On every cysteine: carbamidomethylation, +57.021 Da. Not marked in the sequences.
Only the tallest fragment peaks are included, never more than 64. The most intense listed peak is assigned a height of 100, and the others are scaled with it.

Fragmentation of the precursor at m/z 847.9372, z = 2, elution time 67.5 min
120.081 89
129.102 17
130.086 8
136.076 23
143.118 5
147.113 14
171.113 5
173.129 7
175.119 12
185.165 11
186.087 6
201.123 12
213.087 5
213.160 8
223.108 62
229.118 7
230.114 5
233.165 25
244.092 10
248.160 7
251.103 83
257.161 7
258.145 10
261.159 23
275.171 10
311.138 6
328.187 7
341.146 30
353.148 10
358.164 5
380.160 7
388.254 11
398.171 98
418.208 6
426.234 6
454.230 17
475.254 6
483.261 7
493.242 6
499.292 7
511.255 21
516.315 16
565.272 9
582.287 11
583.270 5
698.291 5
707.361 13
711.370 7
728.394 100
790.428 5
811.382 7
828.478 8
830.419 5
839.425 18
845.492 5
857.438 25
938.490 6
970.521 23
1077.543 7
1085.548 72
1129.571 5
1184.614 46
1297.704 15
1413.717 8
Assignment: SYFLVDLEPDQIQK [0.99]
Share of listed intensity explained: 86%
Peak labels:
120.081 89 F immonium
129.102 17 y1-18
130.086 8 y1-17
136.076 23 Y immonium
143.118 5 unknown
147.113 14 y1
171.113 5 unknown
173.129 7 unknown
175.119 12 unknown
185.165 11 internal LV-28
186.087 6 unknown
201.123 12 internal DL-28
213.087 5 internal PD
213.160 8 internal LV
223.108 62 a2
229.118 7 internal DL
230.114 5 unknown
233.165 25 internal FL-28
244.092 10 internal DQ
248.160 7 unknown
251.103 83 b2
257.161 7 y2-18
258.145 10 y2-17
261.159 23 internal FL
275.171 10 y2
311.138 6 internal YF
328.187 7 internal LVD
341.146 30 internal PDQ
353.148 10 unknown
358.164 5 unknown
380.160 7 b3-18
388.254 11 y3
398.171 98 b3
418.208 6 unknown
426.234 6 unknown
454.230 17 internal PDQI
475.254 6 internal FLVD
483.261 7 a4
493.242 6 b4-18
499.292 7 y4-17
511.255 21 b4
516.315 16 y4
565.272 9 unknown
582.287 11 internal PDQIQ
583.270 5 unknown
698.291 5 unknown
707.361 13 unknown
711.370 7 y6-17
728.394 100 y6
790.428 5 unknown
811.382 7 unknown
828.478 8 unknown
830.419 5 unknown
839.425 18 parent-17^2
845.492 5 unknown
857.438 25 y7
938.490 6 unknown
970.521 23 y8
1077.543 7 unknown
1085.548 72 y9
1129.571 5 unknown
1184.614 46 y10
1297.704 15 y11
1413.717 8 unknown

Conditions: Sample conditions: organism: Metallosphaera javensis and Candidatus Micrarchaeota ARM-1; material: whole cells; treatment: co-culture with symbiont ARM-1. The peptides result from digestion with trypsin. The instrument in this experiment was Orbitrap Exploris 480; ions were fragmented by HCD.